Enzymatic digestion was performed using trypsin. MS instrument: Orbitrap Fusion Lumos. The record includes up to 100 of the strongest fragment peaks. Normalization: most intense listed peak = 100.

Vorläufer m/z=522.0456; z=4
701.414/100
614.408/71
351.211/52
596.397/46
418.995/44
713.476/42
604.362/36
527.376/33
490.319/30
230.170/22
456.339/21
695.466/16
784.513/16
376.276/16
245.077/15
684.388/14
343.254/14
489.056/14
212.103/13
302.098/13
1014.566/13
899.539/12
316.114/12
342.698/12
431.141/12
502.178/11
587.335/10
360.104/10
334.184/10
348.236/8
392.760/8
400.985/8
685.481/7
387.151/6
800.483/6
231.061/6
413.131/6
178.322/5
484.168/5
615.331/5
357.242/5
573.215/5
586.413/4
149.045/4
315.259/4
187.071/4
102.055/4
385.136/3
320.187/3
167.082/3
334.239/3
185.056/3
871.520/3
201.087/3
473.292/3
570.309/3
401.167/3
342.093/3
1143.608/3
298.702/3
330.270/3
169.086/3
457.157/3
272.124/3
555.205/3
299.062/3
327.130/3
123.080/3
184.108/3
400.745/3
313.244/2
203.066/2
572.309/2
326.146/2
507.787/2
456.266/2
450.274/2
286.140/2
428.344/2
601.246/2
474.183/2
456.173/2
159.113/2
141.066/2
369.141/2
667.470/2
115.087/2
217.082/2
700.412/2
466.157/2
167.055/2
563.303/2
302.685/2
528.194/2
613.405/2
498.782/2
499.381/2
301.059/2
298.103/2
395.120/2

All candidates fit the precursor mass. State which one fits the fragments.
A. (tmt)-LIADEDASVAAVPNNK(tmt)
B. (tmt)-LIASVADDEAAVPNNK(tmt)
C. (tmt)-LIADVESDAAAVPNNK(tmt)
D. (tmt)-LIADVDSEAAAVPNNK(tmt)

Choice B, (tmt)-LIASVADDEAAVPNNK(tmt). Count of matched b and y ions: 13 for A, 18 for B, 13 for C and 14 for D.

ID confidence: near certain, 99%
Labelled peaks:
y4: 701.414
b4: 614.408
y4²⁺: 351.211
b4-H2O: 596.397
b5: 713.476
y3: 604.362
b3: 527.376
y2: 490.319
whole tag: 230.170
b2: 456.339
b5-H2O: 695.466
b6: 784.513
y1: 376.276
int DE: 245.077
y4-NH3: 684.388
b1: 343.254
int PN: 212.103
int ADD: 302.098
b8: 1014.566
b7: 899.539
int DEA: 316.114
y4-NH3²⁺: 342.698
int ADDE: 431.141
y3-NH3: 587.335
int DDE: 360.104
a5: 685.481
int DEAA: 387.151
y5: 800.483
int DD: 231.061
a4: 586.413
a1: 315.259
int AD: 187.071
imm E: 102.055
y6: 871.520
int EA: 201.087
y2-NH3: 473.292
int VADD: 401.167
int DDE-H2O: 342.093
b9: 1143.608
int EAA: 272.124
int PN-CO: 184.108
y5²⁺: 400.745
int DD-CO: 203.066
int PNN: 326.146
int VAD: 286.140
a2: 428.344
int DE-CO: 217.082
y3²⁺: 302.685
a3: 499.381
int DEA-H2O: 298.103